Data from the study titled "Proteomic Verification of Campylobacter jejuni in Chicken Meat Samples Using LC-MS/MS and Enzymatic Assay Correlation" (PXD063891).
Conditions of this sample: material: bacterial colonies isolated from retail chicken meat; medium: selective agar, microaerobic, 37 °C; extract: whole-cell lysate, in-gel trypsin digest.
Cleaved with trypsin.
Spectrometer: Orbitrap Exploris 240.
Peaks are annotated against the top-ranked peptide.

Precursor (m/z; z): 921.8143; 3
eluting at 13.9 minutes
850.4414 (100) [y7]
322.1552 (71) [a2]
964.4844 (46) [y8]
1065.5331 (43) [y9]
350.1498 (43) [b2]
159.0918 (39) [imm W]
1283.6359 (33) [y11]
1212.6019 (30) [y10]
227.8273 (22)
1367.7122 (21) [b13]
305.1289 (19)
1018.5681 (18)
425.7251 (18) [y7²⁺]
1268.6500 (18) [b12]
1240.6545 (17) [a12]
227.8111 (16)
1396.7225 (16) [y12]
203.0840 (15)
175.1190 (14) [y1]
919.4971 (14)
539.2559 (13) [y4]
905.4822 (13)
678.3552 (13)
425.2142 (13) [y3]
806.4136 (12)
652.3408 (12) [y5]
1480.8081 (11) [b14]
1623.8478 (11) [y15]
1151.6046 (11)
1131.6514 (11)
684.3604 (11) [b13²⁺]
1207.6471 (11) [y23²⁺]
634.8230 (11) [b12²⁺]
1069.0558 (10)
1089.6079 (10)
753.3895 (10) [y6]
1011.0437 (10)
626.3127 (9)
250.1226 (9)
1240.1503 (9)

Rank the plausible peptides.
1) WYIGGLIEHAGAVLAFTNPTINSYR [0.99]

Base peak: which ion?
Peak m/z 850.4414 -> y7: the last 7 residues (PTINSYR), charge 1+.

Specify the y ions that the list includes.
y1, y3, y4, y5, y6, y7, y8, y9, y10, y11, y12, y15 and y23.

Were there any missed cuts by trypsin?
None present.

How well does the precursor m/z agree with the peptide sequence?
The mass error is +1.1 ppm, as the calculated m/z is 921.8133.